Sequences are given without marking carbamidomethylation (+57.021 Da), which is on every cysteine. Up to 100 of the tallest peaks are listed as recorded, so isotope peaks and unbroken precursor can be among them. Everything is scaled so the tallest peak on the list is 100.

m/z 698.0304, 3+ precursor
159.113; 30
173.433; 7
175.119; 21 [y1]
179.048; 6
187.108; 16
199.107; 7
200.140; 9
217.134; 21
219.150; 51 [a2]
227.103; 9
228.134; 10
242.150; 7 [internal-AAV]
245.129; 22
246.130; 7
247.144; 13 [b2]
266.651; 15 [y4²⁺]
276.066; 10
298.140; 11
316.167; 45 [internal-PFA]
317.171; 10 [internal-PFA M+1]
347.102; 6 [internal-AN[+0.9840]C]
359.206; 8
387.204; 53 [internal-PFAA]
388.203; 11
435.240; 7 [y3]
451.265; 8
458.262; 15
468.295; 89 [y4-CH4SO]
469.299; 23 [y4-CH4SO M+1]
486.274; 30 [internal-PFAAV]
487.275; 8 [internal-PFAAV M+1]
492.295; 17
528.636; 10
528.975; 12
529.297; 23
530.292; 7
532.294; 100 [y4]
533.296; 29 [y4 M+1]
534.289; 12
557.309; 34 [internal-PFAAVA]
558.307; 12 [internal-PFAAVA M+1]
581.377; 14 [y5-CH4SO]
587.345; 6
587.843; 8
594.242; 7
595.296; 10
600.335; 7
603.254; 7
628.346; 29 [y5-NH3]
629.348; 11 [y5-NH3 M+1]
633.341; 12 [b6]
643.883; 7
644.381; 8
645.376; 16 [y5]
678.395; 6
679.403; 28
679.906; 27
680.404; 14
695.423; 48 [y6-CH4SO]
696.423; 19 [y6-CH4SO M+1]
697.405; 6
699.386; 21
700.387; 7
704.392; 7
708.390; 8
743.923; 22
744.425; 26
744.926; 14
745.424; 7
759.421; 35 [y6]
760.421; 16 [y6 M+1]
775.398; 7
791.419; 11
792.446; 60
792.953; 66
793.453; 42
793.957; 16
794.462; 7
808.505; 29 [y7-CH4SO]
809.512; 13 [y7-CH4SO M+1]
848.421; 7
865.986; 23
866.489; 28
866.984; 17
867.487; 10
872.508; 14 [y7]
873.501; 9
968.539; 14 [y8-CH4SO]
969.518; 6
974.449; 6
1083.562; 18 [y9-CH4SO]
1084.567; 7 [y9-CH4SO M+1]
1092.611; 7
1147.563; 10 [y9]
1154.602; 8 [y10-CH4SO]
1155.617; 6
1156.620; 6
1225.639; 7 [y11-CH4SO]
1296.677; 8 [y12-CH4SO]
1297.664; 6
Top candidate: FVPFAAVAAAN[+0.9840]CINIPLM[+15.9949]R (98%)
Mods: deamidation on N11 and oxidation on M18
Molecular formula: C95H150N24O25S2
Precursor mass error: +2.3 ppm
Bonds covered: 9 of 18
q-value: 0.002

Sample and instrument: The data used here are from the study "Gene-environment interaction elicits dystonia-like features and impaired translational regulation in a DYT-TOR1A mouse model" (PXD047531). Species of origin: Mus musculus. The sample: material: cerebral cortex; treatment: naive (no nerve injury); fraction: 5. Enzyme used for proteolysis: trypsin. Mass spectrometer: Orbitrap Fusion. Fragmentation method: HCD.